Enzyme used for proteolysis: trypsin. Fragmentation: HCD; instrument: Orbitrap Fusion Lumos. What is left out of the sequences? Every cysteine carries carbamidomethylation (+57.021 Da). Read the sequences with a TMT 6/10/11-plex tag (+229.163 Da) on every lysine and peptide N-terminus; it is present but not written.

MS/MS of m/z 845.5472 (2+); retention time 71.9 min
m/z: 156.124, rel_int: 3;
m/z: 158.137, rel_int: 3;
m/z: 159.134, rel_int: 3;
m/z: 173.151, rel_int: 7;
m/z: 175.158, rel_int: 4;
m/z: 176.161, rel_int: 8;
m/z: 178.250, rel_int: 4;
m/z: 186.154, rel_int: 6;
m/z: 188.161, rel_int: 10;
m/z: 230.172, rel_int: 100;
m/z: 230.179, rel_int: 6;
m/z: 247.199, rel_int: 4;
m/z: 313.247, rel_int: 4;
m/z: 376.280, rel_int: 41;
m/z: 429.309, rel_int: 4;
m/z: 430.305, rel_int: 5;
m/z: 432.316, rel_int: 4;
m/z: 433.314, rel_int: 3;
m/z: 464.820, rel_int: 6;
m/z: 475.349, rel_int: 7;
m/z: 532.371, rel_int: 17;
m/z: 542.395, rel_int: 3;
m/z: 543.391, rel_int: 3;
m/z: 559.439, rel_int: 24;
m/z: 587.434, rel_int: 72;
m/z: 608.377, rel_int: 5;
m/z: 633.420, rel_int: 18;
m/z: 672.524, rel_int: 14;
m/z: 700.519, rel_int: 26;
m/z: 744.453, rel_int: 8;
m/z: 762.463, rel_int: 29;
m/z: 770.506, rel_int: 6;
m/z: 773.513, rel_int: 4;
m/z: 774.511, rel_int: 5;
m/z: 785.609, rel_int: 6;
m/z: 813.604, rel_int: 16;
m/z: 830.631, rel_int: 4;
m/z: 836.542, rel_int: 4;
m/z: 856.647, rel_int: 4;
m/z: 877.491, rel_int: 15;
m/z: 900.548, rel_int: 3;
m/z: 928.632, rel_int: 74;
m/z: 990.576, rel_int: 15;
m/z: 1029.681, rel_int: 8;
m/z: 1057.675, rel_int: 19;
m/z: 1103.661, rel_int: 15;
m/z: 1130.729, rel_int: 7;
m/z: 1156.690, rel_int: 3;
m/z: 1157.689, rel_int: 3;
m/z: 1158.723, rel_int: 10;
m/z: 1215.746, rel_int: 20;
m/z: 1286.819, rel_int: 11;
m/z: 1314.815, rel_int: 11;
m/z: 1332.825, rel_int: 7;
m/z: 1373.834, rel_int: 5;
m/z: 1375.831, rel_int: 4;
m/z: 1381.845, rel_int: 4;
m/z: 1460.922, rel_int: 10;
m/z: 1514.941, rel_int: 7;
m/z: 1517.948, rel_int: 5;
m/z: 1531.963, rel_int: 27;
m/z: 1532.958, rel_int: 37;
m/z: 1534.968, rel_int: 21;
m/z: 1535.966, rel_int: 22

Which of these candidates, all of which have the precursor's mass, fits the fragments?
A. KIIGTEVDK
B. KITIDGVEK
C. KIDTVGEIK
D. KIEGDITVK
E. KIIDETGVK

Answer: E

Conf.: 99%
Marked peaks:
* 230.172 = intact tag
* 376.280 = y1
* 464.820 = b4++
* 475.349 = y2
* 532.371 = y3
* 559.439 = a1
* 587.434 = b1
* 608.377 = b7++
* 633.420 = y4
* 672.524 = a2
* 700.519 = b2
* 744.453 = y5-H2O
* 762.463 = y5
* 785.609 = a3
* 813.604 = b3
* 836.542 = precursor-H2O++
* 877.491 = y6
* 928.632 = b4
* 990.576 = y7
* 1029.681 = a5
* 1057.675 = b5
* 1103.661 = y8
* 1130.729 = a6
* 1158.723 = b6
* 1215.746 = b7
* 1286.819 = a8
* 1314.815 = b8